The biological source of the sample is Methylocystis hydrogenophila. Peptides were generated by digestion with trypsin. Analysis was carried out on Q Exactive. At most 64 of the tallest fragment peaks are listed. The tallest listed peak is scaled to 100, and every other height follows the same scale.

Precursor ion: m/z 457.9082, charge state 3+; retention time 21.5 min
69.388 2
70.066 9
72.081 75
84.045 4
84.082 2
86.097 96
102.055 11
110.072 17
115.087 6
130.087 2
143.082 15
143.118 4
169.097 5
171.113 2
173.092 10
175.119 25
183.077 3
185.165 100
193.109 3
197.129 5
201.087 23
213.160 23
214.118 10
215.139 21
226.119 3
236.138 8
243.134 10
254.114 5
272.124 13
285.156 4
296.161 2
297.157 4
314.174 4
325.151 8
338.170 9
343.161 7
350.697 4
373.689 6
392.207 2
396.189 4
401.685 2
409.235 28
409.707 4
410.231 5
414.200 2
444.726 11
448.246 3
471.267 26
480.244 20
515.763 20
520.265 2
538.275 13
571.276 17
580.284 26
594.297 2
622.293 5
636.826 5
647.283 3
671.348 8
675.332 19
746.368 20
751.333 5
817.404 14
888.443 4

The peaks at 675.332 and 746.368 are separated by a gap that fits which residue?
Peak-to-peak difference 71.036; matches alanine (A), residue mass 71.037.

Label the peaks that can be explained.
70.066 imm(P), 72.081 imm(V), 84.045 imm(E-H2O), 86.097 imm(L/I), 102.055 imm(E), 110.072 imm(H), 115.087 internal AA-CO, 143.082 internal AA, 173.092 internal EA-CO, 175.119 y1, 183.077 internal EA-H2O, 185.165 a2, 201.087 internal EA, 213.160 b2, 214.118 internal AAA, 215.139 internal IE-CO, 243.134 internal IE, 254.114 internal EAA-H2O, 272.124 internal EAA, 285.156 internal AAAA, 338.170 y5²⁺, 343.161 internal EAAA, 373.689 y6²⁺, 392.207 y3-NH3, 409.235 y3, 444.726 y8²⁺, 480.244 y9²⁺, 515.763 y10²⁺, 520.265 y4-H2O, 538.275 y4, 571.276 y11-H2O²⁺, 580.284 y11²⁺, 636.826 y12²⁺, 675.332 y5, 746.368 y6, 817.404 y7, 888.443 y8

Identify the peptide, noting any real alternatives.
VIEAAAAAHEPHR (99%)